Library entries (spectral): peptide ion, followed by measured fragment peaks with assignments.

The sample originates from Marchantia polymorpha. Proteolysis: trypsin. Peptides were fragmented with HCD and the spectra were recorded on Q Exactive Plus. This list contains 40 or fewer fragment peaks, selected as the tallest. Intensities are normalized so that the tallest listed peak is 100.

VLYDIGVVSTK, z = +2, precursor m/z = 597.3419
```text
109.06 / 5
129.10 / 4 = y(1)-H2O
130.09 / 3 = y(1)-NH3
136.08 / 29 = imm Y
147.11 / 6 = y(1)
175.12 / 2
185.16 / 100 = a(2)
187.14 / 11
201.12 / 2
213.16 / 47 = b(2)
215.14 / 3
248.16 / 3 = y(2)
249.16 / 6 = int LY-CO
251.10 / 4 = int YD-CO
256.16 / 3 = int GVV
277.15 / 3 = int LY
279.10 / 9 = int YD
335.19 / 20 = y(3)
376.22 / 2 = b(3)
385.21 / 4 = int DIGV
392.18 / 9 = int LYD
434.26 / 18 = y(4)
449.20 / 3 = int YDIG
484.27 / 3
491.25 / 6 = b(4)
520.27 / 3
533.33 / 4 = y(5)
548.27 / 6
590.35 / 34 = y(6)
647.34 / 4
703.43 / 29 = y(7)
782.34 / 2
818.46 / 34 = y(8)
876.50 / 2
877.50 / 4
908.45 / 3
963.51 / 2 = y(9)-H2O
979.48 / 9
981.52 / 87 = y(9)
1094.60 / 10 = y(10)
```
ID confidence: very strong